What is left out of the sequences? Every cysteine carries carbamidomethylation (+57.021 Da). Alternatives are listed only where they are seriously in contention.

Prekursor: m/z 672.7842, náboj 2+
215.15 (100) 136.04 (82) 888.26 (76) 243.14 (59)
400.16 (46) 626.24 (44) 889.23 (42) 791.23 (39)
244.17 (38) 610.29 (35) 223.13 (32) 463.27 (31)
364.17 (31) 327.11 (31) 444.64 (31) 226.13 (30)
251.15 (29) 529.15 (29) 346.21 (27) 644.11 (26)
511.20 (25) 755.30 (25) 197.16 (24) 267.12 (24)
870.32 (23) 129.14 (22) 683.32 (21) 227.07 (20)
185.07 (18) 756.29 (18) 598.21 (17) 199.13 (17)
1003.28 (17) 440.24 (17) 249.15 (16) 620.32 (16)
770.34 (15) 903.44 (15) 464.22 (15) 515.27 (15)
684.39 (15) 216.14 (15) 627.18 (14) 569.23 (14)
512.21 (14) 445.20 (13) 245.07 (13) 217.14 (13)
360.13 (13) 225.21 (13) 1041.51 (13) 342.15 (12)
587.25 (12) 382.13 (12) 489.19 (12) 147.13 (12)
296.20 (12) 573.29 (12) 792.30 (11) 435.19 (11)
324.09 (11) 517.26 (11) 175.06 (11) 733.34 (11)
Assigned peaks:
m/z 400.16: y3 +HED
m/z 529.15: y4 +E
m/z 644.11: y5 +D
m/z 791.23: y6 +F
m/z 888.26: y7 +P
m/z 444.64: y7^2
m/z 1003.28: y8 +D
m/z 243.14: b2 +EL
m/z 342.15: b3 +V
m/z 382.13: y3-18
m/z 870.32: y7-18
m/z 324.09: b3-18
m/z 683.32: b6-18
m/z 215.15: a2
m/z 792.30: y6+i
m/z 889.23: y7+i
First choice: ELVDPFDEHED [confident]
Modified residues: none
Chemical formula: C58H81N13O24
Calculated mass: 1343.5517 Da
Precursor mass error: +1.6 ppm
Intensity explained: 36%
Backbone bonds with an ion: 7 of 10
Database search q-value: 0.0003
Protein: Protein PsbN (psbN, Q110N4)
Location: 33-43

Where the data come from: Source species: Trichodesmium erythraeum IMS101. Sample details: strain: IMS101. The protease used was trypsin. The mass spectrometer used for acquisition was Orbitrap Fusion. Fragment tolerance: 0.5 m/z.